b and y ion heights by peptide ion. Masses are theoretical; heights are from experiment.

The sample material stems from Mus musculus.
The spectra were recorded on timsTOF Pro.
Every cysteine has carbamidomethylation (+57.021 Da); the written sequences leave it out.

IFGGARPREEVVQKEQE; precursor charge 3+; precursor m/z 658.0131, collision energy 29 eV
318.18 ... 36% b3
405.16 ... 47% y3
428.25 ... 38% b8^2
533.26 ... 42% y4
656.36 ... 57% b12^2
661.32 ... 48% y5
720.39 ... 100% b13^2
760.38 ... 7% y6
784.44 ... 88% b14^2
848.96 ... 50% b15^2
856.44 ... 61% y15^2
859.45 ... 48% y7
929.97 ... 33% y16^2

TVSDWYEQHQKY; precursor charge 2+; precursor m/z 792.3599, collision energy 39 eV
310.18 ... 43% y2
403.18 ... 27% b4
438.23 ... 50% y3
575.29 ... 33% y4
589.26 ... 48% b5
703.35 ... 74% y5
832.39 ... 100% y6
881.37 ... 47% b7
995.46 ... 40% y7

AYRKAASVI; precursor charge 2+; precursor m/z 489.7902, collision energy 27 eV
318.20 ... 32% y3
391.21 ... 28% b3
519.30 ... 36% b4
588.37 ... 26% y6
590.34 ... 21% b5
661.38 ... 32% b6
744.47 ... 26% y7
748.41 ... 49% b7
847.48 ... 100% b8
907.54 ... 25% y8

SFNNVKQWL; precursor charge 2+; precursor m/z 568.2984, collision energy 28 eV
318.18 ... 100% y2
349.15 ... 28% b3
446.24 ... 35% y3
463.19 ... 28% b4
562.26 ... 69% b5
574.33 ... 85% y4
673.40 ... 74% y5
690.36 ... 5% b6
787.45 ... 44% y6
818.42 ... 47% b7
901.49 ... 69% y7
1004.49 ... 34% b8

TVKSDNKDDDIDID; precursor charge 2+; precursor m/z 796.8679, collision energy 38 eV
329.22 ... 100% b3
362.16 ... 75% y3
416.25 ... 61% b4
475.24 ... 81% y4
531.28 ... 84% b5
590.27 ... 64% y5
645.32 ... 32% b6
705.29 ... 50% y6
773.42 ... 31% b7
820.32 ... 41% y7
888.44 ... 36% b8
948.42 ... 10% y8
1003.47 ... 53% b9
1062.46 ... 42% y9

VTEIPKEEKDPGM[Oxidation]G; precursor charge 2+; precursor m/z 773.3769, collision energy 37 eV
330.17 ... 74% b3
377.15 ... 36% y4
443.25 ... 87% b4
749.31 ... 36% y7
797.44 ... 100% b7
878.36 ... 84% y8
1006.45 ... 38% y9
1103.50 ... 72% y10

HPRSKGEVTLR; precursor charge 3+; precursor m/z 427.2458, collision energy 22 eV
389.25 ... 42% y3
488.32 ... 21% y4
523.31 ... 49% y9^2
553.31 ... 58% b10^2
571.84 ... 100% y10^2
606.35 ... 50% b5
617.36 ... 16% y5
663.37 ... 29% b6
674.38 ... 27% y6
792.41 ... 49% b7
802.48 ... 12% y7

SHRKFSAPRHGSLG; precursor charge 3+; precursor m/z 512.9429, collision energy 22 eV
372.20 ... 52% b6^2
407.72 ... 69% b7^2
470.24 ... 46% y5
534.30 ... 62% b9^2
578.81 ... 54% y11^2
602.83 ... 61% b10^2
626.34 ... 55% y6
631.34 ... 49% b11^2
656.87 ... 53% y12^2
674.85 ... 100% b12^2
723.39 ... 8% y7
794.43 ... 10% y8
814.43 ... 52% b7
1028.53 ... 33% y10

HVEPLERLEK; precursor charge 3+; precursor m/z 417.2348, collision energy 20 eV
366.18 ... 50% b3
442.76 ... 70% y7^2
463.23 ... 31% b4
487.77 ... 62% b8^2
507.28 ... 10% y8^2
545.34 ... 42% y4
552.30 ... 91% b9^2
556.82 ... 76% y9^2
576.31 ... 71% b5
674.38 ... 100% y5
705.36 ... 67% b6
787.47 ... 27% y6
884.52 ... 50% y7

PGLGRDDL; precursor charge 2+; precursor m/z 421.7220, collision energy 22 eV
481.29 ... 5% b5
518.26 ... 9% y4
575.28 ... 30% y5
596.32 ... 6% b6
688.36 ... 26% y6
711.34 ... 6% b7
745.38 ... 100% y7

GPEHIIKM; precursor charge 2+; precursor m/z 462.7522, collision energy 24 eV
391.24 ... 23% y3
421.18 ... 28% b4
504.32 ... 50% y4
534.27 ... 95% b5
641.38 ... 31% y5
647.35 ... 100% b6
770.42 ... 12% y6
775.45 ... 78% b7

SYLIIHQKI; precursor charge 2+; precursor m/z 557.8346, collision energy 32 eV
364.19 ... 100% b3
388.26 ... 61% y3
477.27 ... 18% b4
525.31 ... 50% y4
590.35 ... 51% b5
638.40 ... 82% y5
727.41 ... 18% b6
751.48 ... 75% y6
855.47 ... 32% b7
864.57 ... 88% y7
1027.63 ... 60% y8